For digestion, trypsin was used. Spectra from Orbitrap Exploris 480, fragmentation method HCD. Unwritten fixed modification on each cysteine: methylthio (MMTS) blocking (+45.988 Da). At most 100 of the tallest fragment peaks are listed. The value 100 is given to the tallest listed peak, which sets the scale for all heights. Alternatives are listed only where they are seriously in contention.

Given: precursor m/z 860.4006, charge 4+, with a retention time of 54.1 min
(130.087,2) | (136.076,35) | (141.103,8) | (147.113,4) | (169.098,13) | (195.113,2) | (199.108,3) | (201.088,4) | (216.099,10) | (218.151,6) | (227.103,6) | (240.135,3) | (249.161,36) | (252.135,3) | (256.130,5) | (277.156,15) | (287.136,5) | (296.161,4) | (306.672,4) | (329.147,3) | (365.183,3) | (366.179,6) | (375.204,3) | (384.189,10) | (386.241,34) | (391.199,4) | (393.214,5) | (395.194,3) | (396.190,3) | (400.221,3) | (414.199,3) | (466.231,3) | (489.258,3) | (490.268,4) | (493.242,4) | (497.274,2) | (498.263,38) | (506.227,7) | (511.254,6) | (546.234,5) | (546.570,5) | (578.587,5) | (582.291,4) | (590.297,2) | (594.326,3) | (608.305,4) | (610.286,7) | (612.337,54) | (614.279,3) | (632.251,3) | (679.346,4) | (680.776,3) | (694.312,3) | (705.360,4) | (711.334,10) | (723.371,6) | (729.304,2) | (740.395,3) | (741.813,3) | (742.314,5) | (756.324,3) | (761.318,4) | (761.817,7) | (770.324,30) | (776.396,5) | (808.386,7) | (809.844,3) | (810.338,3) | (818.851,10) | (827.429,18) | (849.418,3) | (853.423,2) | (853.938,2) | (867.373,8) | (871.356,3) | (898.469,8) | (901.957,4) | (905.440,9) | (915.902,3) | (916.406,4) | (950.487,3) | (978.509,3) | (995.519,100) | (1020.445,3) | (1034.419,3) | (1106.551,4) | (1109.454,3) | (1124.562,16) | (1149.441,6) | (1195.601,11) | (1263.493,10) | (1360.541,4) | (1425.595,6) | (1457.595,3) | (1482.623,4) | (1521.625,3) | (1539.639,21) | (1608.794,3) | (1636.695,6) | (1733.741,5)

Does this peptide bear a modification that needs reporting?
No, none to report.

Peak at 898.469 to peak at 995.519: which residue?
The difference is 97.050, which corresponds to proline (P), residue mass 97.053.

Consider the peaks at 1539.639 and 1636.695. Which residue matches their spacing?
Measured gap 97.056 versus residue mass 97.053: a match to proline (P).

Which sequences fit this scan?
1. YLNDYESSHSTGAGGPPPPTSQAEPASQPEPAAK	0.99

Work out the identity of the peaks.
y1-NH3 130.087 | imm. Y 136.076 | internal-PA-CO 141.103 | y1 147.113 | internal-PA 169.098 | internal-PP 195.113 | internal-PT 199.108 | internal-AE 201.088 | internal-SQ 216.099 | y2 218.151 | internal-EP 227.103 | internal-PAA 240.135 | a2 249.161 | internal-GPP 252.135 | internal-PAS 256.130 | b2 277.156 | internal-SQA 287.136 | internal-PPT 296.161 | y6++ 306.672 | internal-QAE 329.147 | internal-PASQ 384.189 | y4 386.241 | b3 391.199 | internal-PPPT 393.214 | internal-PEPA 395.194 | internal-PTSQ 414.199 | internal-PEPAA 466.231 | y10-H2O++ 489.258 | internal-PPPPT 490.268 | y5-H2O 497.274 | y10++ 498.263 | b4 506.227 | internal-PPTSQ 511.254 | internal-PPTSQA 582.291 | y6-H2O 594.326 | internal-PPPTSQ 608.305 | internal-PASQPE 610.286 | y6 612.337 | internal-PTSQAE 614.279 | y7-NH3 723.371 | y7 740.395 | b14++ 741.813 | b14++ isotope 742.314 | b15-H2O++ 761.318 | b15-NH3++ 761.817 | b15++ 770.324 | b16-H2O++ 809.844 | b16-NH3++ 810.338 | b16++ 818.851 | y8 827.429 | y17++ 853.423 | b17++ 867.373 | y9 898.469 | y18++ 901.957 | b18++ 915.902 | b18++ isotope 916.406 | y19++ 950.487 | y10 995.519 | y11-H2O 1106.551 | b9 1109.454 | y11 1124.562 | y12 1195.601 | b13 1425.595 | b14 1482.623 | b15-H2O 1521.625 | b15 1539.639 | y16 1608.794 | b16 1636.695 | b17 1733.741